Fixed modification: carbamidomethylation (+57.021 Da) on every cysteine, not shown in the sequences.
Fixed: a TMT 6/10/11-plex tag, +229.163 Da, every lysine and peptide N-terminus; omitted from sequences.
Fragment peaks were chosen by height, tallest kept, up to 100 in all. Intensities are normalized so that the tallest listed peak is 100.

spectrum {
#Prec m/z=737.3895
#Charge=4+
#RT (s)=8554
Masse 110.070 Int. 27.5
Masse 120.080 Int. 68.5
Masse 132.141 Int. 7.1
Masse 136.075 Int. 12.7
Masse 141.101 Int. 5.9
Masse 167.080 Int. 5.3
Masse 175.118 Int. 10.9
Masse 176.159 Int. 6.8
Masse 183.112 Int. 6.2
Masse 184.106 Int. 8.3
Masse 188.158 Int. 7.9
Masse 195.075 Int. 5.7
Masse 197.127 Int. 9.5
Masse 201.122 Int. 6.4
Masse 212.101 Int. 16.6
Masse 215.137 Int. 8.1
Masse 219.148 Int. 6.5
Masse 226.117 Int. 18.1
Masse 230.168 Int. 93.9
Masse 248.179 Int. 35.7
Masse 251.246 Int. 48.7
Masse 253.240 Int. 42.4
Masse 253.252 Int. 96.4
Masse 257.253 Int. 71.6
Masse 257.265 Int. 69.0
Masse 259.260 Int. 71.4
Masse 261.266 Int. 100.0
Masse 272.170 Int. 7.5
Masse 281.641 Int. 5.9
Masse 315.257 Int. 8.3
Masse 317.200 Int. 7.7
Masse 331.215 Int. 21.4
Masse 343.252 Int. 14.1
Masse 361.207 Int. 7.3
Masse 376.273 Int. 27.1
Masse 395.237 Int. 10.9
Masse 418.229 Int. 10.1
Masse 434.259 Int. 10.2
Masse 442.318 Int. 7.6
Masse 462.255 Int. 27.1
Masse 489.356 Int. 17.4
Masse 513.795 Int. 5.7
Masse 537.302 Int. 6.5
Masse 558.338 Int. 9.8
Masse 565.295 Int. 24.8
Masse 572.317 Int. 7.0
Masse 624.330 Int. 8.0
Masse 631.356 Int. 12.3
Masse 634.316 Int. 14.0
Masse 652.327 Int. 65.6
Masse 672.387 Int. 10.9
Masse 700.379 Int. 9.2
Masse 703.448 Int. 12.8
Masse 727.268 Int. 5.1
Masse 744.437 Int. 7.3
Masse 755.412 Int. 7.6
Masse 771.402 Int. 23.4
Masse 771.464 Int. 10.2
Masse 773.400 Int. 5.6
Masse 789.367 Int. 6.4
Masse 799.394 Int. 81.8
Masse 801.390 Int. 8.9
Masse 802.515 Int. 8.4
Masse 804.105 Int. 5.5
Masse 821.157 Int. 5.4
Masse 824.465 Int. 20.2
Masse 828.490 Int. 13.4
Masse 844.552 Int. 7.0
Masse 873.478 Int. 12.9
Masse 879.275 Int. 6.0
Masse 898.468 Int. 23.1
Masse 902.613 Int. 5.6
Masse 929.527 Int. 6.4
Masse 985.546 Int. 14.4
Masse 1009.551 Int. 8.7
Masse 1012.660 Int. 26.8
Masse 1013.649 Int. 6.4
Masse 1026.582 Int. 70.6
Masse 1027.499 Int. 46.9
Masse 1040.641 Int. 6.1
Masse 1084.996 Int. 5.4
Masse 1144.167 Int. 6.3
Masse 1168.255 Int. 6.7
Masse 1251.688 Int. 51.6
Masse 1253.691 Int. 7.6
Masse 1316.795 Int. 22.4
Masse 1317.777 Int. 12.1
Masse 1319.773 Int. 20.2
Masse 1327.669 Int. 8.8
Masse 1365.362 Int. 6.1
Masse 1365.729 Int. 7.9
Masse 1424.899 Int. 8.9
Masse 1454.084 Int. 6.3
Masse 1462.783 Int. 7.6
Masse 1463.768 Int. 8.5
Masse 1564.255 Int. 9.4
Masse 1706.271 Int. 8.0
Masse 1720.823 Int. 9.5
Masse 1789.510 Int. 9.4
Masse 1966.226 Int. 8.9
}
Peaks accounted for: [(175.12, "y1"), (272.17, "y2"), (929.53, "y6"), (1026.58, "y7"), (513.80, "y7^2+"), (1251.69, "y9"), (1365.73, "y10"), (1462.78, "y11"), (361.21, "b1"), (418.23, "b2"), (565.30, "b3"), (652.33, "b4"), (799.39, "b5"), (898.47, "b6"), (1027.50, "b7"), (1009.55, "y7-NH3"), (634.32, "b4-H2O"), (537.30, "a3"), (624.33, "a4"), (771.40, "a5"), (120.08, "imm. F"), (230.17, "intact tag")]
Proposed sequence: MGFSFVEIGSVTPNPQPGNEKPR
Est. probability: 99%
Modifications: only the fixed ones; Error: -6.3 ppm; Matched intensity: 34%; Protein match: Dihydroorotate dehydrogenase (MGAL_10B048542, A0A8B6D674); Position in protein: 114-136; Species: Mytilus galloprovincialis; Residues the ladder does not order: I8-T12, P15-Q16, G18-K21

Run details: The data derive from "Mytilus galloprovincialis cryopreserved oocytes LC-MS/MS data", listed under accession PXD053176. Origin (species): Mytilus galloprovincialis. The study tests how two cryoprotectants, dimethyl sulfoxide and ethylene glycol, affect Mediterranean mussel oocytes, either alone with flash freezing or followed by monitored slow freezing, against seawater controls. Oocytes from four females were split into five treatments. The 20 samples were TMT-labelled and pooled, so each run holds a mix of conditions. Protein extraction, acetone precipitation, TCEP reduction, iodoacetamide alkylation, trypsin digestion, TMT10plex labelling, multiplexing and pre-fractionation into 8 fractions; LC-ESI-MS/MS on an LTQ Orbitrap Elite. Conditions of this sample: material: oocytes; multiplexed conditions: seawater control, DMSO 1.5 M, ethylene glycol 1.5 M, each cryoprotectant with flash freezing or monitored slow freezing; fraction: 7. Proteins were subjected to digestion with trypsin. Acquisition instrument: LTQ Orbitrap Elite.